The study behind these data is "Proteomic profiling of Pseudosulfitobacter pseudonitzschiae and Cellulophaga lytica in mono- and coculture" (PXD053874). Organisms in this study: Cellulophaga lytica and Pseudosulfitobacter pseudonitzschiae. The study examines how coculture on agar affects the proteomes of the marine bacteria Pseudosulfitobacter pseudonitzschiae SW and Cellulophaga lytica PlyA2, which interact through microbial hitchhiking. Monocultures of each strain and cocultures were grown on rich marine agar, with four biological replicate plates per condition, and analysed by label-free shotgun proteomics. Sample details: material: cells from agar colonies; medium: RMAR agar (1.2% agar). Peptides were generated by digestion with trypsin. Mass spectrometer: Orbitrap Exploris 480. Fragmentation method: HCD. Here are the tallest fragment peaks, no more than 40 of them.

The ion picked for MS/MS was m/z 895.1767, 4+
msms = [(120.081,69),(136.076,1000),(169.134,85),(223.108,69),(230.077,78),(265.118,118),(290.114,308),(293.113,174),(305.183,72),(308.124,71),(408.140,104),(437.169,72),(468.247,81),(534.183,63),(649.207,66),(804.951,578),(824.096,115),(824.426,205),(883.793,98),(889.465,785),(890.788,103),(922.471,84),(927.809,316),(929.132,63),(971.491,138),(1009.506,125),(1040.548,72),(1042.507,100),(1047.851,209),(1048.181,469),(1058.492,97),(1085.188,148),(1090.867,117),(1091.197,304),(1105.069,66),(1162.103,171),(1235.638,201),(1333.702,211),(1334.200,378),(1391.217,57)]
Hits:
* GSYEDNMDPVFNENNKDVRPVLGIGAFMYGTK (confidence 90%)
Mods: none
Monoisotopic mass: 3576.6654 Da
Error: +3.4 ppm
Share of listed intensity explained: 89%
Bonds covered: 13 of 31
Protein: Putative membrane protein (Celly_3259, F0RF60)
Taxon: Cellulophaga lytica
Order taken from the database: G1-Y3, P9-V10, N14-D17, V18-M28, G30-K32
What each peak is: Imm-F (120.08), Imm-Y (136.08), internal-DN (230.08), internal-YE-CO (265.12), b3-H2O (290.11), internal-YE (293.11), y3 (305.18), b3 (308.12), internal-YED (408.14), b4 (437.17), y4 (468.25), b5-H2O (534.18), b6-NH3 (649.21), y15++ (804.95), y22+++ (824.10), y22+++ isotope (824.43), y24+++ (889.47), y25+++ (927.81), y26+++ (971.49), y27+++ (1009.51), y19++ (1040.55), y28+++ (1047.85), y28+++ isotope (1048.18), y29+++ (1090.87), y29+++ isotope (1091.20), y20++ (1105.07), y21++ (1162.10), y22++ (1235.64), y24++ (1333.70), y24++ isotope (1334.20), y25++ (1391.22)